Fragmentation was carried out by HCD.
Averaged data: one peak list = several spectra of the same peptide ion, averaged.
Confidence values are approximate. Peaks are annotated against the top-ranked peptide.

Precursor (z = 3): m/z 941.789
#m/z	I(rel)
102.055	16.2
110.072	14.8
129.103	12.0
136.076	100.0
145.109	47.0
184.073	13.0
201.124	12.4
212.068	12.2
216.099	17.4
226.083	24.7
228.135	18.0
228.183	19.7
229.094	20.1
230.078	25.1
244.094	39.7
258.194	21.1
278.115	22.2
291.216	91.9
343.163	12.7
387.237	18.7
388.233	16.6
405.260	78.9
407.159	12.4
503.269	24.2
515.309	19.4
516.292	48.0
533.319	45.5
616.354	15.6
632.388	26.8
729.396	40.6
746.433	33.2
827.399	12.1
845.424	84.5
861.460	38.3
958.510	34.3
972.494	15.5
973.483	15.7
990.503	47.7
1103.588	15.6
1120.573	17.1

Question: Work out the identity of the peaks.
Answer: imm(Y) at 136.076, y(1) at 291.216, y(2) at 405.260, y(3)-NH3 at 516.292, y(7) at 990.503, whole tag at 145.109, y(3) at 533.319, b(5) at 729.396, NE internal at 244.094, y(6) at 861.460, y(5) at 746.433, y(4) at 632.388, ND internal at 230.078, NE-H2O internal at 226.083, YN internal at 278.115, b(1) at 258.194, NN internal at 229.094, y(3)-H2O at 515.309, b(2) at 387.237, IN internal at 228.135, NE-CO internal at 216.099, b(8) at 1120.573, y(2)-NH3 at 388.233, imm(E) at 102.055, y(7)-NH3 at 973.483, y(8) at 1103.588, y(7)-H2O at 972.494, DIN internal at 343.163, YNE internal at 407.159, b(6)-NH3 at 827.399

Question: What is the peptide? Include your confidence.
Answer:
- [iTRAQ4plex]-IEDINDIYNEENNLEDNVQNK[iTRAQ4plex] | almost certain, 99%

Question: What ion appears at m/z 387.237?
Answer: That's b(2) at m/z 387.237, in other words the first 2 residues (IE), charge 1+.

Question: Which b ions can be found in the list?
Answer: b1, b2, b5 and b8.

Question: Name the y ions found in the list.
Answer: y1, y2, y3, y4, y5, y6, y7 and y8.